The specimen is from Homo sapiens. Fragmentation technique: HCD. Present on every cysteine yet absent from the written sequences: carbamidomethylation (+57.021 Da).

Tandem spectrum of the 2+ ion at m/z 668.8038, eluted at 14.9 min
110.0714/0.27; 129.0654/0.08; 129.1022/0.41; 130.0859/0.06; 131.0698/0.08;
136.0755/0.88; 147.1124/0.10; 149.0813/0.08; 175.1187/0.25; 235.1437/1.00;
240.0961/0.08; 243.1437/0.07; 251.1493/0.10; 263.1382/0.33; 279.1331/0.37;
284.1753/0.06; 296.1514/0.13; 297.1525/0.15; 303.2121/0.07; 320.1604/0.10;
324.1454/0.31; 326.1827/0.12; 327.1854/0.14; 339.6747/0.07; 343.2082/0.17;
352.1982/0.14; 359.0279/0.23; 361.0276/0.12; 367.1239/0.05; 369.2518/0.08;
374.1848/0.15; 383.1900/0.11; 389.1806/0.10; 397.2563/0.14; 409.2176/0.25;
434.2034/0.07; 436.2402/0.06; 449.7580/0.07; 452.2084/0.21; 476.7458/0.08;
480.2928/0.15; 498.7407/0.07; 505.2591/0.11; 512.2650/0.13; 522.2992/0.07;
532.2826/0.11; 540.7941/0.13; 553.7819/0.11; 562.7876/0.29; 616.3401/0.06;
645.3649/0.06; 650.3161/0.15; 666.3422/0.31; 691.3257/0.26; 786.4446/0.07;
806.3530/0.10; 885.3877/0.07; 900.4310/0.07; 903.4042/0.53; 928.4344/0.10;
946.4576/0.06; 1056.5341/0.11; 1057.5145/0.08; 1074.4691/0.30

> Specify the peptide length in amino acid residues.
Peptide length = 13 residues.

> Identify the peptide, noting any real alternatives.
YVGNPDGEGEATK
Estimated probability: 99%

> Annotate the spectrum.
147.1124 y1, 505.2591 y5, 691.3257 y7, 806.3530 y8, 903.4042 y9, 452.2084 y9++, 1074.4691 y11, 263.1382 b2, 320.1604 b3, 434.2034 b4, 129.1022 y1-H2O, 130.0859 y1-NH3, 885.3877 y9-H2O, 235.1437 a2, 136.0755 Y immonium

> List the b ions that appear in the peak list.
b2, b3 and b4.

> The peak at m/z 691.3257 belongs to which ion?
The signal at m/z 691.3257 is annotated y7: the last 7 residues (GEGEATK), charge 1+.

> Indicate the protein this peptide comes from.
Glucose-6-phosphate 1-dehydrogenase (G6PD, P11413), residues 308 to 320.